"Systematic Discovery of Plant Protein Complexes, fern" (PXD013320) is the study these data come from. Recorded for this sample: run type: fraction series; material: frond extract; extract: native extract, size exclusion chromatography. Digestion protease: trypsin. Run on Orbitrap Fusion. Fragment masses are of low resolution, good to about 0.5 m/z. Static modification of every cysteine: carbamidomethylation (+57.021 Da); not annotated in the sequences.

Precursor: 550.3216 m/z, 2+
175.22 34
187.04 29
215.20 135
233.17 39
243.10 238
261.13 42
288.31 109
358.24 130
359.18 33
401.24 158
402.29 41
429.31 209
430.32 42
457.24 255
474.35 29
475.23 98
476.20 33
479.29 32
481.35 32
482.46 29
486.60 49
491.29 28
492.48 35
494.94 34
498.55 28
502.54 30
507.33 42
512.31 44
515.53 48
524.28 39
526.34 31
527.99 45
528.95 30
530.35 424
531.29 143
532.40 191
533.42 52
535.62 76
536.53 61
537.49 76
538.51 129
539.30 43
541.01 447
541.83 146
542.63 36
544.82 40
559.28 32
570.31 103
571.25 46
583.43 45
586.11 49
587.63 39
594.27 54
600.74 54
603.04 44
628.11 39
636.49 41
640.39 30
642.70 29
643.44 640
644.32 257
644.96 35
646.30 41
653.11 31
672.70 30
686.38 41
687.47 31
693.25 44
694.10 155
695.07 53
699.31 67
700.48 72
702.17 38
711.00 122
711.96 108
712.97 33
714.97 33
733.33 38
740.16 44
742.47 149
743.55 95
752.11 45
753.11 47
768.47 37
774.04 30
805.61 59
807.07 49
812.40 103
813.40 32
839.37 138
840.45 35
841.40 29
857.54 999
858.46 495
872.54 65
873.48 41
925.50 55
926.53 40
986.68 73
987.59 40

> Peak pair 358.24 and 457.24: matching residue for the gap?
Spacing 99.00 -> valine (V), residue mass 99.07.

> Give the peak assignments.
- 175.22: y1
- 288.31: y2
- 401.24: y3
- 530.35: y4
- 643.44: y5
- 742.47: y6
- 857.54: y7
- 243.10: b2
- 358.24: b3
- 457.24: b4
- 570.31: b5
- 699.31: b6
- 812.40: b7
- 925.50: b8
- 512.31: y4-H2O
- 215.20: a2
- 429.31: y7²⁺ or a4
- 541.01: prec-H2O²⁺
- 359.18: b3 iso1
- 402.29: y3 iso1
- 531.29: y4 iso1
- 571.25: b5 iso1
- 644.32: y5 iso1
- 813.40: b7 iso1
- 858.46: y7 iso1
- 926.53: b8 iso1

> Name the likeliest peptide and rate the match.
LEDVLEILR
Conf.: 99%
Also possible: none in contention

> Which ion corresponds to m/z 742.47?
The ion y6 accounts for m/z 742.47: the last 6 residues (VLEILR), charge 1+.